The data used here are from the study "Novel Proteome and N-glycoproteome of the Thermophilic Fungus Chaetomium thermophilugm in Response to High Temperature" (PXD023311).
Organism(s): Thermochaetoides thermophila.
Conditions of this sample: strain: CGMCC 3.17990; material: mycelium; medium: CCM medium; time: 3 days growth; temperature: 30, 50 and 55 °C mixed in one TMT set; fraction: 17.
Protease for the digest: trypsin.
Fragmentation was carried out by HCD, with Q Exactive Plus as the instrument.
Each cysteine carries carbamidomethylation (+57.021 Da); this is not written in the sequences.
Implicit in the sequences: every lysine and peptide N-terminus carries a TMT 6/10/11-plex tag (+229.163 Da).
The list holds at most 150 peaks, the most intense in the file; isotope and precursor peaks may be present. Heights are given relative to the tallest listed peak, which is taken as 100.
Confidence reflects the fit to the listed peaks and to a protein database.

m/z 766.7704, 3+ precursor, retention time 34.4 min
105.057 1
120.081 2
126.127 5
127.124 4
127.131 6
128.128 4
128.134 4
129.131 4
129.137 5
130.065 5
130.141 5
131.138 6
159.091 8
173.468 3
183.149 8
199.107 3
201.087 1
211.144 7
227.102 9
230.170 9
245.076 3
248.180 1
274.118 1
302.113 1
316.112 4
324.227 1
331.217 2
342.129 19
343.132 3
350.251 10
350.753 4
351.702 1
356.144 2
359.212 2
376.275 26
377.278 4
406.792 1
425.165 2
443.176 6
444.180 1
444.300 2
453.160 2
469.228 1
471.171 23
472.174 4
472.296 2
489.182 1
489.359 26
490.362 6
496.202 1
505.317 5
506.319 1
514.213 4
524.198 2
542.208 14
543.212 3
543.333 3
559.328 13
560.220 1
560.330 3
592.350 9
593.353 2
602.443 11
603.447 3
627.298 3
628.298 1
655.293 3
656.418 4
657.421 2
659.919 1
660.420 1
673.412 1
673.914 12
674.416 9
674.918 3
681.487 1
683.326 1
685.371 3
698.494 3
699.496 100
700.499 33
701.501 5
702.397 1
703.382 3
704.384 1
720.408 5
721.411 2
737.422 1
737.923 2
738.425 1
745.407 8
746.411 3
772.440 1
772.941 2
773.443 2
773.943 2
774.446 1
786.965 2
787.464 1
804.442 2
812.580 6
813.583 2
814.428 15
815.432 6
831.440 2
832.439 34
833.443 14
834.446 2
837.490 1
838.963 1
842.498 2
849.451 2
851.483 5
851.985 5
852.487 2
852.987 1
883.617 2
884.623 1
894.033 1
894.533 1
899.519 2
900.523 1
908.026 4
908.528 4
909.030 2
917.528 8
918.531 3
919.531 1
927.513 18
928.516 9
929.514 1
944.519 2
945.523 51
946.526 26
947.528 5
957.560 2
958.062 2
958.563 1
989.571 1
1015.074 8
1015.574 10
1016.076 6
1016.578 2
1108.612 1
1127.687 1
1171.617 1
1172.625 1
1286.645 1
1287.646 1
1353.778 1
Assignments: 699.496 -> y(4), 945.523 -> b(6), 832.439 -> b(5), 700.499 -> y(4) isotope, 489.359 -> y(2), 946.526 -> b(6) isotope, 376.275 -> y(1), 471.171 -> int. PEDE, 342.129 -> int. PED, 927.513 -> b(6)-H2O, 814.428 -> b(5)-H2O, 833.443 -> b(5) isotope, 542.208 -> int. PEDEA, 559.328 -> b(3), 602.443 -> y(3), 350.251 -> y(4)++, 230.170 -> cleaved tag, 227.102 -> int. PE, 928.516 -> b(6)-H2O isotope, 183.149 -> int. IP-CO, 917.528 -> a(6), 159.091 -> imm(W), 745.407 -> b(4), 211.144 -> int. IP, 127.131 -> tag reporter, 812.580 -> y(5), 815.432 -> b(5)-H2O isotope, 490.362 -> y(2) isotope, 131.138 -> tag reporter, 130.141 -> tag reporter, 701.501 -> y(4) 2nd isotope, 129.137 -> tag reporter, 126.127 -> tag reporter, 947.528 -> b(6) 2nd isotope, 128.134 -> tag reporter, 472.174 -> int. PEDE isotope, 316.112 -> int. DEA, 127.124 -> tag reporter, 350.753 -> y(4)++ isotope, 128.128 -> tag reporter, 377.278 -> y(1) isotope, 129.131 -> tag reporter, 603.447 -> y(3) isotope, 199.107 -> int. PE-CO, 918.531 -> a(6) isotope, 543.212 -> int. PEDEA isotope, 343.132 -> int. PED isotope, 655.293 -> int. PEDEAL, 560.330 -> b(3) isotope, 746.411 -> b(4) isotope, 245.076 -> int. ED, 883.617 -> y(6), 834.446 -> b(5) 2nd isotope, 804.442 -> a(5), 813.583 -> y(5) isotope, 444.300 -> b(2), 331.217 -> b(1), 1172.625 -> b(8) isotope, 1286.645 -> b(9), 929.514 -> b(6)-H2O 2nd isotope, 884.623 -> y(6) isotope, 1171.617 -> b(8), 302.113 -> int. DW, 274.118 -> int. WS, 681.487 -> y(4)-H2O, 324.227 -> int. LPL, 919.531 -> a(6) 2nd isotope, 201.087 -> int. EA, 1287.646 -> b(9) isotope, 406.792 -> y(5)++, 1353.778 -> y(10), 1127.687 -> y(8)
Suggested sequence: TLDWSIPEDEALPLLK
Chance of being right: 99%
Formula: C101[13C]8H174N20[15N]2O31
Calculated monoisotopic mass: 2297.2924 Da
Backbone bonds with an ion: 14 of 15
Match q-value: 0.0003
Protein match: Putative aryl-alcohol protein (CTHT_0046570, G0S9N9)
Location: 45-60